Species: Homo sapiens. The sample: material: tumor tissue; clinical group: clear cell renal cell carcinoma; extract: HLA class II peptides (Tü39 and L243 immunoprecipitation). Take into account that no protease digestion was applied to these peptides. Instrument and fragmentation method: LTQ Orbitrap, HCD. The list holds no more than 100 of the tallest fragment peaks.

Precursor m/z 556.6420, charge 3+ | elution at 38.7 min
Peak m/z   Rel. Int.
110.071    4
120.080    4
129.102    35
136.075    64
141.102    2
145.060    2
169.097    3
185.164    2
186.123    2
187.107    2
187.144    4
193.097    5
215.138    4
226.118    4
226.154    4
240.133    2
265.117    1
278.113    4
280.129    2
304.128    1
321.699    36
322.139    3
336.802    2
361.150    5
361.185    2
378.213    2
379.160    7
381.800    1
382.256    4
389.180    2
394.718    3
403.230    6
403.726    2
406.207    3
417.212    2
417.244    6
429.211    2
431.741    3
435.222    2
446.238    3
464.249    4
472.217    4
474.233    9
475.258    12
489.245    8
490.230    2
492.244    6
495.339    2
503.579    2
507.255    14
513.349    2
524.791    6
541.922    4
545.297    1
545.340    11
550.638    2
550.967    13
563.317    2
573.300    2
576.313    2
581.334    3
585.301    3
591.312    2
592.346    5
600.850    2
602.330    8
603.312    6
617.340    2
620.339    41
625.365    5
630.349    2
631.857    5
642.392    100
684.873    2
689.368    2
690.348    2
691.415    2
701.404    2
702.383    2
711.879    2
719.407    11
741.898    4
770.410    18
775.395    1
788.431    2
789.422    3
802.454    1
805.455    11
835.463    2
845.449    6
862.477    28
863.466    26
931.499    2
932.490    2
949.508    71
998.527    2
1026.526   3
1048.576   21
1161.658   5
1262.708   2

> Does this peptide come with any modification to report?
No, there is none to report.

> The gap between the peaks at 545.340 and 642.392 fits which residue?
The gap comes to 97.052. The residue that fits is proline (P), residue mass 97.053.

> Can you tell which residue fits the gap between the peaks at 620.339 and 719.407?
The residue mass of valine (V) is 99.068, which matches the gap of 99.068.

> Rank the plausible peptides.
KGGYTLVSGYPKRLE (very strong, 99%)

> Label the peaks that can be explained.
417.244: y3, 545.340: y4, 642.392: y5, 321.699: y5++, 805.455: y6, 403.230: y6++, 862.477: y7, 431.741: y7++, 949.508: y8, 475.258: y8++, 1048.576: y9, 524.791: y9++, 1161.658: y10, 581.334: y10++, 1262.708: y11, 631.857: y11++, 741.898: y13++, 770.410: y14++, 186.123: b2, 406.207: b4, 507.255: b5, 620.339: b6, 719.407: b7, 403.726: b8++, 863.466: b9, 1026.526: b10, 625.365: y5-NH3, 931.499: y8-H2O, 932.490: y8-NH3, 169.097: b2-NH3, 226.118: b3-NH3, 389.180: b4-NH3, 489.245: b5-H2O, 490.230: b5-NH3, 602.330: b6-H2O, 603.312: b6-NH3, 702.383: b7-NH3, 788.431: b8-H2O, 394.718: b8-H2O++, 845.449: b9-H2O, 617.340: b12-H2O++, 378.213: a4, 592.346: a6, 691.415: a7, 835.463: a9, 998.527: a10, 550.638: prec-H2O+++, 550.967: prec-NH3+++, 145.060: int SG, 187.107: int VS, 187.144: int TL-CO, 215.138: int TL, 226.154: int PK, 265.117: int YT, 278.113: int GGY, 304.128: int GYT-H2O, 322.139: int GYT, 379.160: int GGYT, 382.256: int PKR, 435.222: int GYTL, 446.238: int GYPK, 495.339: int PKRL, 136.075: Y immonium

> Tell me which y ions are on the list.
y3, y4, y5, y6, y7, y8, y9, y10, y11, y13 and y14.

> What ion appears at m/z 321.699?
For m/z 321.699, the assignment is y5++: the last 5 residues (PKRLE), charge 2+.

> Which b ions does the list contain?
b2, b4, b5, b6, b7, b8, b9 and b10.

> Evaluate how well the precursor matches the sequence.
Theory gives m/z 556.6420; the error is then -0.1 ppm.